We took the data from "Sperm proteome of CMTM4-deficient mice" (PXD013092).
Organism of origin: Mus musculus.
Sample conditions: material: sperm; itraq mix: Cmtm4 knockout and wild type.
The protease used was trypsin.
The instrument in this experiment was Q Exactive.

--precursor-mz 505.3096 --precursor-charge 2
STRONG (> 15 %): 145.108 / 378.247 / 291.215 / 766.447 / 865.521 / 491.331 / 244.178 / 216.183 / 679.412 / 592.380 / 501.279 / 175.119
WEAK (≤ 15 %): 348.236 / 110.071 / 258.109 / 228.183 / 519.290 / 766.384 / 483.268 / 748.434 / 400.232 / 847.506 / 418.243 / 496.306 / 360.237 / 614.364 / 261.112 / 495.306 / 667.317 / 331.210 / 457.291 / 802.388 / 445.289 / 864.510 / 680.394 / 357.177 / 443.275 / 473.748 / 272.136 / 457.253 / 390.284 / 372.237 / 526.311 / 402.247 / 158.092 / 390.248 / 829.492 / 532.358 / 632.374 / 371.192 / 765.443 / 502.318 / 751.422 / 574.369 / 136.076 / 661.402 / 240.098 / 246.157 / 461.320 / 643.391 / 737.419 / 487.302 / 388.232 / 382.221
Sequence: [+144.1021]-VSSTLSK[+144.1021]
Match probability: 99%
Modifications: an iTRAQ 4-plex tag on the N-terminus and an iTRAQ 4-plex tag on K7
Molecular formula: C38[13C]6H80N10[15N]2O14
Precursor error: -1.2 ppm
Matched intensity: 67%
Measured neutral mass: 1008.605 Da
Stretches of unproven order: none
Annotation: 145.108 is whole tag, 216.183 is a1, 244.178 is b1, 291.215 is y1, 331.210 is b2, 360.237 is y2-H2O, 378.247 is y2, 390.248 is a3, 400.232 is b3-H2O, 418.243 is b3, 491.331 is y3, 496.306 is precursor-H2O^2, 501.279 is b4-H2O, 519.290 is b4, 574.369 is y4-H2O, 592.380 is y4, 614.364 is b5-H2O, 632.374 is b5, 661.402 is y5-H2O, 679.412 is y5, 748.434 is y6-H2O, 766.447 is y6